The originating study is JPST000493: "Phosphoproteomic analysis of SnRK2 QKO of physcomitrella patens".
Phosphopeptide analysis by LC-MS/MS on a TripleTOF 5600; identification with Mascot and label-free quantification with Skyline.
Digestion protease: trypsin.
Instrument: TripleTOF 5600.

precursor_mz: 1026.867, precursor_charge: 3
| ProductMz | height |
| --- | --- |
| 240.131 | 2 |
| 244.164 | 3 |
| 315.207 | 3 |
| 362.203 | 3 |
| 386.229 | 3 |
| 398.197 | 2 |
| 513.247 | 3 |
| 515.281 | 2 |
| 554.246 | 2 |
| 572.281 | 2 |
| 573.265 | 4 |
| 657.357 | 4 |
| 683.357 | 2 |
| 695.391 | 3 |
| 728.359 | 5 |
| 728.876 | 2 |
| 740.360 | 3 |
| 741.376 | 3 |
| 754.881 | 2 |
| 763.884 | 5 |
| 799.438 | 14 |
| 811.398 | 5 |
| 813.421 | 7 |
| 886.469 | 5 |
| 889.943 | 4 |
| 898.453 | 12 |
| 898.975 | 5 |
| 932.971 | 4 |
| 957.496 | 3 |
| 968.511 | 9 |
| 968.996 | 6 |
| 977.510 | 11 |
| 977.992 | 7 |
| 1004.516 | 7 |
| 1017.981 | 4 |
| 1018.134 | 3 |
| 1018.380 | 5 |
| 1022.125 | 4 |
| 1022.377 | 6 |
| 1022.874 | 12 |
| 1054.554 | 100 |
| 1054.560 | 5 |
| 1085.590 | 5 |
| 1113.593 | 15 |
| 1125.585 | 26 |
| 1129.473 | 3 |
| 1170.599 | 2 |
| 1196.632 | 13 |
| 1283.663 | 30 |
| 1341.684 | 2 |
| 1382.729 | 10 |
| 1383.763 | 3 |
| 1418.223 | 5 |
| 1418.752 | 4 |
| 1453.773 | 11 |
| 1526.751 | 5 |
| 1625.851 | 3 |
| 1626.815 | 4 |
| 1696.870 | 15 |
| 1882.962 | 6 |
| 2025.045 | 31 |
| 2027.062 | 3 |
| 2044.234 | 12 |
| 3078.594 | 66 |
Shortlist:
1. RSVDDLITNVGGGGGGAVAVSAAPAASAAAEAAPK - 0.99
Mods: none; Formula: C129H216N40O47; Theoretical neutral mass: 3077.5742 Da; Bonds covered: 19 of 34; Order not shown by the fragments: R1-D5, T8-V10, A26-A28, E31-A32, P34-K35
Fragment ions: 1054.554: y12; 3078.594: precursor; 2025.045: b23; 1283.663: y15; 1125.585: y13; 1113.593: b10; 1696.870: b19; 799.438: b7; 1196.632: y14; 898.453: b20^2; 1453.773: y17; 977.510: b22^2; 1382.729: y16; 968.511: b22-18^2; 813.421: b18^2; 1004.516: b23-17^2; 1882.962: b21; 968.996: b22-17^2; 886.469: y10; 1526.751: b17; 1418.223: b33^2; 763.884: b17^2; 728.359: b16^2; 573.265: b5; 889.943: b20-17^2; 932.971: b21-18^2; 657.357: y7; 244.164: y2; 315.207: y3; 1625.851: b18; 957.496: y11; 1170.599: b11; 754.881: b17-18^2; 1341.684: b14; 515.281: y5; 683.357: y16-17^2